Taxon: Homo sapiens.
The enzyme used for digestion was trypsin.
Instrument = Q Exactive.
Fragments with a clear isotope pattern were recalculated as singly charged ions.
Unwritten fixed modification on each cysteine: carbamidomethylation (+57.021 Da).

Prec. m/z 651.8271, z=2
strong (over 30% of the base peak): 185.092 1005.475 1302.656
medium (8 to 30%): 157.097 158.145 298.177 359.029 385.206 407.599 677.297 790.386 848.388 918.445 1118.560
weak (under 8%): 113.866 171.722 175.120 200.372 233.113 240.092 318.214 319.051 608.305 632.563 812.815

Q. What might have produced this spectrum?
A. SPISQLDCLNR
Probability: 0.99

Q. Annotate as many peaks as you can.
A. 175.120 (y(1)), 677.297 (y(5)), 790.386 (y(6)), 918.445 (y(7)), 1005.475 (y(8)), 1118.560 (y(9)), 608.305 (y(10)(2+)), 185.092 (b(2)), 298.177 (b(3)), 385.206 (b(4)), 157.097 (a(2))

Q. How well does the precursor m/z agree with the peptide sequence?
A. m/z calculated: 651.8272. Resulting error: -0.1 ppm.

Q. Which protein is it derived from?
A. Transducin-like enhancer protein 3 (TLE3, Q04726), residues 521 to 531.

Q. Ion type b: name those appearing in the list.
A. b2, b3 and b4.